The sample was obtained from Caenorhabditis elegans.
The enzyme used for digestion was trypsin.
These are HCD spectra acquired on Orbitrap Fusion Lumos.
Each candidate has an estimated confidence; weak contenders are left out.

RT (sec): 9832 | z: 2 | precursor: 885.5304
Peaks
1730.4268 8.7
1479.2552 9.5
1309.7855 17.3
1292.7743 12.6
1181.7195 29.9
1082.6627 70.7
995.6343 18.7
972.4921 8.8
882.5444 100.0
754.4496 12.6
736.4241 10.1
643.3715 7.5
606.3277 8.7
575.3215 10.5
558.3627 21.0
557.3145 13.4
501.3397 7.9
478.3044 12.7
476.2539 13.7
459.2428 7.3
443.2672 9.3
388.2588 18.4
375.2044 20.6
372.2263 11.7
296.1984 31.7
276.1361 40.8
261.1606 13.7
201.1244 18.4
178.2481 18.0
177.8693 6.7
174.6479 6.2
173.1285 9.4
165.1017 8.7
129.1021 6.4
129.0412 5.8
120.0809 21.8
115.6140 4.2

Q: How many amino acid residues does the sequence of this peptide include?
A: Its length is 17 residues.

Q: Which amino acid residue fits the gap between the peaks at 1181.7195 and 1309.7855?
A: Difference 128.0660, in line with glutamine (Q) (residue mass 128.0586).

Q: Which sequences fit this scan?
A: ISIFQVSLPNLGLGALK - 99%

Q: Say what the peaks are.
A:
- immonium F, 120.0809
- y1-H2O, 129.1021
- a2, 173.1285
- b2, 201.1244
- int. IF, 261.1606
- int. FQ, 276.1361
- b3-H2O, 296.1984
- int. FQV, 375.2044
- y4, 388.2588
- b4-H2O, 443.2672
- int. SIFQ, 476.2539
- y5, 501.3397
- y6, 558.3627
- y9, 882.5444
- y10, 995.6343
- y11, 1082.6627
- y12, 1181.7195
- y13-NH3, 1292.7743
- y13, 1309.7855

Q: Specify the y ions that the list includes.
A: y4, y5, y6, y9, y10, y11, y12 and y13.

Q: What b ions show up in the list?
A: b2.

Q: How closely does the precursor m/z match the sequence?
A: Theoretical m/z 885.5298; mass error +0.6 ppm.